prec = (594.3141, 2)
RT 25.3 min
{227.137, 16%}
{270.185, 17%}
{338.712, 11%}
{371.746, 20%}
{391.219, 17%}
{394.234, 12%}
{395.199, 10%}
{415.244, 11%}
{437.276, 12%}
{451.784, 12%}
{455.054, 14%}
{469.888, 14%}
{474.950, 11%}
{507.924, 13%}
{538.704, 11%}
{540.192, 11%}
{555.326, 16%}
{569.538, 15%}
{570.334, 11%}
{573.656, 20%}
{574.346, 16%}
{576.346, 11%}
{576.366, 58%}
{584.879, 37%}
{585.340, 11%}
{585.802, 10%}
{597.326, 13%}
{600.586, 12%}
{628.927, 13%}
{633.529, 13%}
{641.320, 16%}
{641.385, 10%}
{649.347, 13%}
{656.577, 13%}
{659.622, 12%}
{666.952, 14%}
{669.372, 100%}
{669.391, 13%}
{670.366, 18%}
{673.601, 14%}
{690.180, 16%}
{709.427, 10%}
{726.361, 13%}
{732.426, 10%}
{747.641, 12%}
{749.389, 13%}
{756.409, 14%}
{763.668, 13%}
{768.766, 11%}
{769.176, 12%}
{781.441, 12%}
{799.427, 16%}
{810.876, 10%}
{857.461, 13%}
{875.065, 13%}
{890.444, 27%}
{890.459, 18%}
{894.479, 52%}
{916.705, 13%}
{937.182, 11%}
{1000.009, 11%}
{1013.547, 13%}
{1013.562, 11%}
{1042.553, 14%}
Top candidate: [Acetyl]-AALTRNPQFQ 99%
Chemical formula: C52H82N16O16 | Theoretical neutral mass: 1186.6095 Da | Precursor mass error: +3.5 ppm | Matched intensity: 23% | Backbone bonds with an ion: 5 of 9 | Neutral mass: 1186.614 Da
Peak annotations:
a3 270.185
y6++ 395.199
b5 555.326
parent-NH3++ 585.802
b6 669.372
b7-NH3 749.389
y7 890.444
b8 894.479

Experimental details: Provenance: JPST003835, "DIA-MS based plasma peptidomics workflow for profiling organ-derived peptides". The analysed material came from Mus musculus. Conditions of this sample: material: liver; extract: endogenous peptide extract. Was there a digestion step? No, the peptides were measured without protease treatment. The mass spectrometer used for acquisition was timsTOF HT.